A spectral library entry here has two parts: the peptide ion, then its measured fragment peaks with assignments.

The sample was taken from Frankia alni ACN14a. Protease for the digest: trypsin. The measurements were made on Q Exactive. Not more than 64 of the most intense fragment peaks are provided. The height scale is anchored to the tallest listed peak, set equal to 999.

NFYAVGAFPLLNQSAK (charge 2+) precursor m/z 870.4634
425.18 (999) (b3)
1145.63 (712) (y11)
234.12 (672) (a2)
262.12 (558) (b2)
136.08 (490) (immonium Y)
570.30 (456)
1017.57 (389) (y9)
496.22 (344) (b4)
547.28 (328) (y5)
1244.70 (253) (y12)
660.37 (201) (y6)
120.08 (195) (immonium F)
1315.74 (192) (y13)
1154.60 (161)
1088.61 (157) (y10)
235.11 (137) (YA internal)
175.12 (133)
408.15 (124) (b3-NH3)
854.45 (121)
1083.57 (121)
853.49 (120)
479.19 (109)
1253.67 (107)
1325.73 (106)
433.24 (105) (y4)
407.17 (104) (b3-H2O)
915.51 (99)
183.15 (97) (PL-CO internal)
211.14 (95) (PL internal)
129.10 (94) (y1-H2O)
676.41 (94)
1115.59 (90)
566.33 (88) (PLLNQ internal)
366.14 (83)
1153.60 (82)
382.18 (77) (FYA internal)
311.14 (76) (FY internal)
305.18 (71) (y3)
438.27 (71) (PLLN internal)
217.10 (69)
968.53 (69)
1044.55 (69)
1478.80 (68) (y14)
530.25 (67) (y5-NH3)
784.42 (67)
171.11 (64) (AV internal)
1082.56 (63)
486.26 (62)
783.41 (62)
1128.61 (62) (y11-NH3)
729.43 (61)
468.24 (59)
130.07 (58)
355.16 (57)
416.22 (56) (y4-NH3)
553.28 (54)
324.17 (54)
380.16 (53)
550.27 (52)
567.30 (52)
143.12 (51) (AV-CO internal)
1000.54 (51) (y9-NH3)
228.13 (51) (LN internal)
410.17 (51)
Confidence: firm

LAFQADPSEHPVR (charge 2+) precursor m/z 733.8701
821.43 (999) (y7)
120.08 (409) (immonium F)
1007.49 (295) (y9)
276.13 (256) (FQ internal)
936.45 (225) (y8)
371.24 (194) (y3)
185.13 (168) (b2)
508.30 (166) (y4)
175.12 (136) (y1)
165.10 (130)
1135.54 (96) (y10)
157.13 (92) (a2)
347.17 (87) (AFQ internal)
559.77 (82) (y10-NH3++)
411.22 (75) (y7++)
462.20 (65) (FQAD internal)
641.81 (61) (y11++)
315.13 (52) (QAD internal)
332.20 (52) (b3)
101.07 (49) (immonium Q)
110.07 (49) (immonium H)
559.27 (47) (y10-H2O++)
349.22 (46)
1118.52 (44) (y10-NH3)
129.10 (43)
624.29 (43)
724.37 (42) (y6)
219.11 (40) (AF internal)
200.10 (39) (QA internal)
287.18 (37)
599.32 (34)
460.25 (34) (b4)
259.11 (34)
698.38 (33)
1282.62 (33) (y11)
646.32 (32) (b6)
707.37 (32)
445.17 (32)
191.12 (30) (AF-CO internal)
418.21 (27) (AFQA internal)
637.34 (27) (y5)
274.19 (18) (y2)
451.19 (17) (PSEH internal)
1283.61 (17)
486.27 (15)
745.06 (15)
977.04 (14)
141.10 (14)
1096.51 (14) (b10)
531.29 (14) (b5)
504.25 (14) (y9++)
542.30 (13)
804.40 (13) (y7-NH3)
155.08 (13)
1119.51 (13)
707.03 (13)
226.12 (13)
805.39 (12)
471.27 (12)
297.12 (12)
298.10 (12)
600.31 (12)
158.09 (12) (y1-NH3)
272.17 (11)
Confidence: firm

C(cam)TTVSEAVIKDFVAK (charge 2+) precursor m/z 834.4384
345.12 (999) (b3-H2O)
1206.67 (847) (y11)
262.09 (594) (b2)
363.13 (400) (b3)
990.60 (359) (y9)
218.15 (328) (y2)
820.50 (311) (y7)
234.09 (308) (a2)
444.19 (307) (b4-H2O)
707.41 (275) (y6)
919.56 (250) (y8)
1305.73 (233) (y12)
129.10 (230) (y1-H2O)
1406.79 (224) (y13)
1119.64 (221) (y10)
579.31 (213) (y5)
147.11 (213) (y1)
464.29 (204) (y4)
244.07 (194) (b2-H2O)
327.11 (189)
171.08 (150)
387.19 (149) (VSEA internal)
133.04 (142) (a1)
1034.06 (135)
561.30 (128) (y5-H2O)
173.09 (115)
989.53 (115)
674.38 (114)
703.90 (113) (y13++)
189.07 (109)
130.09 (107) (y1-NH3)
890.46 (107)
490.27 (100) (KDFV internal)
603.36 (98)
434.21 (97) (a4)
175.12 (95)
416.20 (94)
288.12 (90) (SEA internal)
1204.59 (89) (b11)
773.46 (84)
825.93 (82) (precursor-NH3++)
319.11 (82)
173.13 (80)
743.39 (79)
731.29 (79)
694.89 (76)
201.12 (75) (y2-NH3)
317.22 (73) (y3)
825.44 (73) (precursor-H2O++)
816.43 (71)
603.84 (70) (y11++)
462.20 (69) (b4)
935.99 (67)
143.08 (67)
362.17 (66) (DFV internal)
120.08 (65) (immonium F)
200.14 (65) (y2-H2O)
943.50 (62)
500.28 (59)
1189.65 (58) (y11-NH3)
653.37 (58) (y12++)
1084.58 (57)
159.09 (57)
830.36 (57)
Confidence: firm